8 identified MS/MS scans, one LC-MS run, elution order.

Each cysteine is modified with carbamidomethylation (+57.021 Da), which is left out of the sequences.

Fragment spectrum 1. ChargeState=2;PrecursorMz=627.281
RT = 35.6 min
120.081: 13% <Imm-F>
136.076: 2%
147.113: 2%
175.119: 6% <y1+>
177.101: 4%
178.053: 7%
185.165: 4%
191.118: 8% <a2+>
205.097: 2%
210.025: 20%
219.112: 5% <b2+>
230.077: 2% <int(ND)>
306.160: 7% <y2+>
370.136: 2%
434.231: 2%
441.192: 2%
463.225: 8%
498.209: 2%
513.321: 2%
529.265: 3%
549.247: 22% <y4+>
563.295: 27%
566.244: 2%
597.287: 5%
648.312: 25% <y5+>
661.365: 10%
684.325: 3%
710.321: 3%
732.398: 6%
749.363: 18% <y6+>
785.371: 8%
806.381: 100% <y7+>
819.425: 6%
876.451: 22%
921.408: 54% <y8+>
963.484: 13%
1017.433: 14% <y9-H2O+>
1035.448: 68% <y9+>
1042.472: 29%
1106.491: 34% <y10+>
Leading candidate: FANDGTVNEMR
Estimated confidence: 99%
Other possibilities: n/a
Mods: none | Theoretical neutral mass: 1252.5506 Da

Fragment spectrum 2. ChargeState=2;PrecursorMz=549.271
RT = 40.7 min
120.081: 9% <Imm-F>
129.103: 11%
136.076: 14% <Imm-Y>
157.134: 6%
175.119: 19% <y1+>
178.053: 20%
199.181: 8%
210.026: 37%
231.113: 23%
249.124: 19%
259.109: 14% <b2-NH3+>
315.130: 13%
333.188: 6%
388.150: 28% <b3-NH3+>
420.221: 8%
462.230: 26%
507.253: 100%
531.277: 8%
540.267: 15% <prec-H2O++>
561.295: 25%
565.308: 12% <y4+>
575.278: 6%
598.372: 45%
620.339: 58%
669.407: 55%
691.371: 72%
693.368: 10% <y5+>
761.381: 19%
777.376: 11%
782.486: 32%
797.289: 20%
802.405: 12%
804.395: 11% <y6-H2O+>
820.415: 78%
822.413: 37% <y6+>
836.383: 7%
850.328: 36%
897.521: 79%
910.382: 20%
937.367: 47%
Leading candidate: QFEQYVQR
Estimated confidence: 95%
Other possibilities: n/a
Mods: none | Theoretical neutral mass: 1096.5302 Da | Species: Chlamydomonas reinhardtii
Apparently also in the isolation window: EFEAISASSR/2 at m/z 548.77, with y4+ 420.221, y5+ 507.253, y6+ 620.339, y7+ 691.371, y8+ 820.415

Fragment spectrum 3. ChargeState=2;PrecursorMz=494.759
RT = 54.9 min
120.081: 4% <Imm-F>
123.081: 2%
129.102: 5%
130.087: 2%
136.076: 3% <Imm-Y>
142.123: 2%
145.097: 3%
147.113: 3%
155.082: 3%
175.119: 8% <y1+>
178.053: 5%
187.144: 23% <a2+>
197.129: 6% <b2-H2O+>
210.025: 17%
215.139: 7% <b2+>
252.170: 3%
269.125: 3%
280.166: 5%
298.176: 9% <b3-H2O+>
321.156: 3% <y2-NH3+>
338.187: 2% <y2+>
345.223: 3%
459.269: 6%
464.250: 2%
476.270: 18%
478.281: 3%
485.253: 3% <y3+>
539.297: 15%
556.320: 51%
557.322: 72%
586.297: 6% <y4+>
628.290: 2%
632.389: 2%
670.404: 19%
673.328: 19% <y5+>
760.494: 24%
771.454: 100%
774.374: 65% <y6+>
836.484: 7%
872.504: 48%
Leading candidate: TLTSTFYR
Estimated confidence: 99%
Other possibilities: n/a
Mods: none | Theoretical neutral mass: 987.5025 Da | Species: Chlamydomonas reinhardtii

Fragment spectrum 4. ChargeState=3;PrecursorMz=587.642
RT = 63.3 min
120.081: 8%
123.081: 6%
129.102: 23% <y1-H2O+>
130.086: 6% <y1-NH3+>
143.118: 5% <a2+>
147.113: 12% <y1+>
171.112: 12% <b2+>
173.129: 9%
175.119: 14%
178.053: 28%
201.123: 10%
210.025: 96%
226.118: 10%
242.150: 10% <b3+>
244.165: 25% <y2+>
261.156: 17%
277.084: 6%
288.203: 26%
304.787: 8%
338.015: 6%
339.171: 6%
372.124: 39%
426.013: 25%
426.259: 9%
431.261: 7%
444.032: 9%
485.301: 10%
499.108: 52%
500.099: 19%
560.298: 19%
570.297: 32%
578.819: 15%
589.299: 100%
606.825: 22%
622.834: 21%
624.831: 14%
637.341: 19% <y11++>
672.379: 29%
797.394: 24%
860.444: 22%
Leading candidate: LGAVM(ox)ESSDLKELQPK
Estimated confidence: 90%
Other possibilities: n/a
Mods: oxidation on M5 | Theoretical neutral mass: 1759.9026 Da | Species: Chlamydomonas reinhardtii

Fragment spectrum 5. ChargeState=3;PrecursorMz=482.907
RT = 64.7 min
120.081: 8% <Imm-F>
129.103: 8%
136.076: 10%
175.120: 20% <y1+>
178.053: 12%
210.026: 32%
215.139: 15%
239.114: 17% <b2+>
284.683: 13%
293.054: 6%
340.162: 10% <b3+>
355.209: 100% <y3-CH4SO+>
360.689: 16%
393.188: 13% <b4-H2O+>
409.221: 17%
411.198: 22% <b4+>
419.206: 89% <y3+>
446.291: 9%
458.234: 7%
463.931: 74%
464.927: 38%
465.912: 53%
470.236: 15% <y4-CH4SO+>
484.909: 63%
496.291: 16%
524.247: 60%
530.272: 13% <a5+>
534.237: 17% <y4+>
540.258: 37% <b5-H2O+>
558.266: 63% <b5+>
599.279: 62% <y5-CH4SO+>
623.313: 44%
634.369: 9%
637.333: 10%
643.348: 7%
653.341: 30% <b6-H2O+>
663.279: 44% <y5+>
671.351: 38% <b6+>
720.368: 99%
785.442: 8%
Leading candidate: THTAFLLEDPM(ox)R
Estimated confidence: 99%
Other possibilities: n/a
Mods: oxidation on M11 | Theoretical neutral mass: 1445.6973 Da

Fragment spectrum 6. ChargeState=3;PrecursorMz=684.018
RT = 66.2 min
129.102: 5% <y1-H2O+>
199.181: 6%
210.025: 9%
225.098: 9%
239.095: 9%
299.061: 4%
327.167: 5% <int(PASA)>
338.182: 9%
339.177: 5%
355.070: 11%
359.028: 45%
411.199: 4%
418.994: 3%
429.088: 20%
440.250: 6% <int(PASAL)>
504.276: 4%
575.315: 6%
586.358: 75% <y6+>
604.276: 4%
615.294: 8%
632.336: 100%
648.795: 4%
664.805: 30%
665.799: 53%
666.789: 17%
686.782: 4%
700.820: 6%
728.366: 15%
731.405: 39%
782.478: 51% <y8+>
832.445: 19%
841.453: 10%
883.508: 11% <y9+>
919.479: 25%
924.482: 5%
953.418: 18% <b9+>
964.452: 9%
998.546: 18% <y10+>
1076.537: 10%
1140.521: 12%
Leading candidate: TKSSEAEYGVDTPVPASALK
Estimated confidence: 90%
Other possibilities: n/a
Mods: none | Theoretical neutral mass: 2049.0266 Da | Species: Chlamydomonas reinhardtii
Apparently also in the isolation window: LIYSHNLTSTSTVGAEVTR/3 at m/z 683.69, with y4+ 504.276, y5+ 575.315, y6+ 632.336, b6+ 728.366, y7+ 731.405, y8+ 832.445, b7+ 841.453, y9+ 919.479

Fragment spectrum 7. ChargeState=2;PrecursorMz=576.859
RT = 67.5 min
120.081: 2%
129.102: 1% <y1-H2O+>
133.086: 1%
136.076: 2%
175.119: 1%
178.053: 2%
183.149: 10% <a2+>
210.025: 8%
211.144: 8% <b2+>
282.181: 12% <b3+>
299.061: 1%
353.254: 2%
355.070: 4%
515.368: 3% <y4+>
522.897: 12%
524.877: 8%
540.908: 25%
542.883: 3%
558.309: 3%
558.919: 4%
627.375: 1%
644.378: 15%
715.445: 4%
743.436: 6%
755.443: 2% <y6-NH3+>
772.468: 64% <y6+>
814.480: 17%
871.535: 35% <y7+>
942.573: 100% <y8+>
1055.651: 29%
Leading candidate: IPAVQEIVRK
Estimated confidence: 90%
Other possibilities: n/a
Mods: none | Theoretical neutral mass: 1151.7026 Da

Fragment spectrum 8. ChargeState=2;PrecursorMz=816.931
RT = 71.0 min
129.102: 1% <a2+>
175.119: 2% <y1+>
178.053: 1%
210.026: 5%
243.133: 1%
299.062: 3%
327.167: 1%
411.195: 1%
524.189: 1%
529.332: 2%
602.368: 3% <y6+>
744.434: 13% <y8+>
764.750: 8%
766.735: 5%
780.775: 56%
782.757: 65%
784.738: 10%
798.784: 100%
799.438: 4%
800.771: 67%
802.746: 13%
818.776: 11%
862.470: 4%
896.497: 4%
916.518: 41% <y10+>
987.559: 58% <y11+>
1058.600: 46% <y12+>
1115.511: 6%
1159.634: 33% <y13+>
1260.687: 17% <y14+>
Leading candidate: VGSETTAATAAAAATIAR
Estimated confidence: 90%
Other possibilities: n/a
Mods: none | Theoretical neutral mass: 1631.8479 Da | Species: Chlamydomonas reinhardtii

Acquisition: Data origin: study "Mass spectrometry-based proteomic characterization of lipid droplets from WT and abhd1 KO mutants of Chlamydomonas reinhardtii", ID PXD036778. The sample was obtained from Chlamydomonas reinhardtii. The peptides result from digestion with trypsin. Spectra from Q Exactive HF.